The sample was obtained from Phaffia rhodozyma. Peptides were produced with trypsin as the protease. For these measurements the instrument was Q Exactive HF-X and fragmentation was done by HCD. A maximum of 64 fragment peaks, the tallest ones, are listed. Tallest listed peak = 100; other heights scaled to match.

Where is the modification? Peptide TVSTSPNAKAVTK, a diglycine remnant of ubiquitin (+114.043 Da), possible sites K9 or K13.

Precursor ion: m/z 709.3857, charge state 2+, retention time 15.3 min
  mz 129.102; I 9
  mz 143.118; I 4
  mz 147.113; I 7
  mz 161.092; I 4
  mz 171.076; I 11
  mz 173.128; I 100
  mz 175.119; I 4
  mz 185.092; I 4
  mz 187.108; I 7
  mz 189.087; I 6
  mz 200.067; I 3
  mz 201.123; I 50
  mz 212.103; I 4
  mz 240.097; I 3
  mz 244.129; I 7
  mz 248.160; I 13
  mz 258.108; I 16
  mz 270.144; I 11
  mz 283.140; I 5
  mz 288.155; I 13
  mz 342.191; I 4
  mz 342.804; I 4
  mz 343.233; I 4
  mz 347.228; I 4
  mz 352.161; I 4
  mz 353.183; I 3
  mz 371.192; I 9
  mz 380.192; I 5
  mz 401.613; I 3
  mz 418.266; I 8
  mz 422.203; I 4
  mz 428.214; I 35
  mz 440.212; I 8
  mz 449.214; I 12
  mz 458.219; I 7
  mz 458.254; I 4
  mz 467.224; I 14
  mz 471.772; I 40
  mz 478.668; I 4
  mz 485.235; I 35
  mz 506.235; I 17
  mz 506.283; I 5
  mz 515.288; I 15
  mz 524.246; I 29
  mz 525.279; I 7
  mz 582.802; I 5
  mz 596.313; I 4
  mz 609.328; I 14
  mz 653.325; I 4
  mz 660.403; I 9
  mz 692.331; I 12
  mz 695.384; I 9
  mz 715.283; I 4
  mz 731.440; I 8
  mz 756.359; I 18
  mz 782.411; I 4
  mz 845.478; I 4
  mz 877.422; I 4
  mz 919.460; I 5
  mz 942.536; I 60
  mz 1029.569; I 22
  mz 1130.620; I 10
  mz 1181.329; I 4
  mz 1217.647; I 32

K9, not K13, is consistent with y1 at 147.113, y2 at 248.160 and y4 at 418.266. The site is K9, that is, TVSTSPNAK(gg)AVTK.

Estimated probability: 99%
Peak assignments: a2 173.13; y8 942.54; b2 201.12; y8^2+ 471.77; y11 1217.65; y9 1029.57; y9^2+ 515.29; y11^2+ 609.33; b3 288.16; y2 248.16; internal ST-H2O 171.08; b3-H2O 270.14; y10 1130.62; internal PNAK(gg)AV 695.38; b4-H2O 371.19; y1-H2O 129.10; y5 660.40; y4 418.27; y6 731.44; internal VS 187.11; b5-H2O 458.22; y1 147.11; internal PNAK(gg) 525.28; internal ST 189.09; internal PNA 283.14; y9-H2O^2+ 506.28; internal PNAK(gg)A 596.31; y3 347.23; internal ST-CO 161.09; internal SP 185.09; internal PN 212.10; y7 845.48